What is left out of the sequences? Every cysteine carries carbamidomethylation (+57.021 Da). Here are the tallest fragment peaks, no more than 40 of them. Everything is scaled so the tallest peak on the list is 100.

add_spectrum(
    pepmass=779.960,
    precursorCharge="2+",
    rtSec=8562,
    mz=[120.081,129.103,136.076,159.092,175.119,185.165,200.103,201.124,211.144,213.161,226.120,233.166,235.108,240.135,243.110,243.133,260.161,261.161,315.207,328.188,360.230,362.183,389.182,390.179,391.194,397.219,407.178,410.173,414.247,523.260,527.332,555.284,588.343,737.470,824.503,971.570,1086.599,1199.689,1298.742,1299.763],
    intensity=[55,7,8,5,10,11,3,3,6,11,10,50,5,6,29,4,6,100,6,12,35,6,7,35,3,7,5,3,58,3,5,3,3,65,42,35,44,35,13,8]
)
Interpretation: FLVLDFSPLIPAAR
How sure: firm, 99%
Mods: none; Formula: C76H119N17O18; Cleavages seen: 9 of 13; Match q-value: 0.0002; Protein match: 15-oxoprostaglandin 13-reductase (NEMVEDRAFT_v1g165928, A7S3A7); Protein positions: 292-305; Observed mass: 1557.905 Da
Fragment assignments: 120.081 is immonium F, 175.119 is y1, 185.165 is internal LV-CO, 211.144 is internal PL, 213.161 is internal LV, 233.166 is a2, 235.108 is internal FS, 240.135 is internal PAA, 261.161 is b2, 328.188 is internal VLD, 360.230 is b3, 397.219 is y4-NH3, 414.247 is y4, 527.332 is y5, 588.343 is b5, 737.470 is y7, 824.503 is y8, 971.570 is y9, 1086.599 is y10, 1199.689 is y11, 1298.742 is y12

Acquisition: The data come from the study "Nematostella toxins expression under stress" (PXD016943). The sample was obtained from Nematostella vectensis. Conditions of this sample: material: whole polyps (3 females pooled); strain: North Carolina population; treatment: control (20 °C, normal conditions). The digest was prepared with trypsin. Acquisition details: instrument Q Exactive, fragmentation HCD.